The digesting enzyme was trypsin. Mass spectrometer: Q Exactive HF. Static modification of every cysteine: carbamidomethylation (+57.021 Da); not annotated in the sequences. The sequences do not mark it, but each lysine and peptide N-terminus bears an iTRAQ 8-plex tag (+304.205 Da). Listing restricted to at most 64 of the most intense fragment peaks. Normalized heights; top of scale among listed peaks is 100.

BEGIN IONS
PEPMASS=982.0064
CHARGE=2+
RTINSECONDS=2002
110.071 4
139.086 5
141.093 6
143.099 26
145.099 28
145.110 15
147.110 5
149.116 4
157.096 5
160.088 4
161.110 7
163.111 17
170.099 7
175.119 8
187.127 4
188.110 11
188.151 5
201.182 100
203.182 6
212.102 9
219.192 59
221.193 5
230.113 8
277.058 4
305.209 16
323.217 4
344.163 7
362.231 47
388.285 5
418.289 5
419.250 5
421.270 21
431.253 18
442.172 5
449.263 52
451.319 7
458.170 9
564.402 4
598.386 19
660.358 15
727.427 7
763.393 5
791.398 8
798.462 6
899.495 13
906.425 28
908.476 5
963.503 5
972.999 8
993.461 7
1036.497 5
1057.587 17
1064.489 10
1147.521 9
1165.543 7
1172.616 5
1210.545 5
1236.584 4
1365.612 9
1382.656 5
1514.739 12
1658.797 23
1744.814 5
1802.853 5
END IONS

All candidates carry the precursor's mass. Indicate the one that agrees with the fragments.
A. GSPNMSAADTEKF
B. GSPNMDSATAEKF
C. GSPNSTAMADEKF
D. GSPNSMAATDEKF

Final answer: B, GSPNMDSATAEKF. Compare the matched b and y ions: 10 for A, 16 for B, 8 for C and 8 for D.

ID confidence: secure
Assignments: intact tag (305.21) | b1 (362.23) | a2 (421.27) | b2-H2O (431.25) | b2 (449.26) | int PNMD (458.17) | y2 (598.39) | b4 (660.36) | y3 (727.43) | b5 (791.40) | y4 (798.46) | b6 (906.43) | p-H2O++ (973.00) | b7 (993.46) | a8 (1036.50) | y7 (1057.59) | b8 (1064.49) | b9-H2O (1147.52) | b9 (1165.54) | y8 (1172.62) | b10 (1236.58) | b11 (1365.61) | y11 (1514.74)